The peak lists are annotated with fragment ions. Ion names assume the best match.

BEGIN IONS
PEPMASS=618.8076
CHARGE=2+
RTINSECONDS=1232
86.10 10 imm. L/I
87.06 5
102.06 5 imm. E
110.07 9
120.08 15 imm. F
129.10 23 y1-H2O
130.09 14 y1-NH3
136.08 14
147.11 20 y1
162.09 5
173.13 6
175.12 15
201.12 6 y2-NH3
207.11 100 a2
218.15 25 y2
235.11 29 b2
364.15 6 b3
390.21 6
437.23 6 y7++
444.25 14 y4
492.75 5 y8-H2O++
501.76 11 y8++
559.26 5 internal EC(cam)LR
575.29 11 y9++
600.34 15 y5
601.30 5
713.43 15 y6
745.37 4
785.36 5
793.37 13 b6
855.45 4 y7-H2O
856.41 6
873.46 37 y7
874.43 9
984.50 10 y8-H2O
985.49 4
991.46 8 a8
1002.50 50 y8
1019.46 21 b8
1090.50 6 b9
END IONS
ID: SFEC(cam)LRPEAK, secure, 99%
Monoisotopic mass: 1235.5969 Da
Mass error: +3.1 ppm
Precursor neutral mass: 1235.601 Da
Order taken from the database: P7-E8

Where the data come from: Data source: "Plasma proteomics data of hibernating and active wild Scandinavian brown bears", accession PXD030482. Source species: Ursus arctos arctos. EDTA plasma denatured with deoxycholate, reduced, alkylated, 50K MWCO filtration, permeate trypsin digested, StageTip desalted; nanoLC (C18, 60 min gradient) Q Exactive HF, data-dependent top-20 HCD, positive mode. Experimental condition: material: blood plasma (EDTA); extract: 50K MWCO filter permeate. The proteins underwent trypsin digestion. The fragmentation method was HCD, and the measurements were made on Q Exactive HF.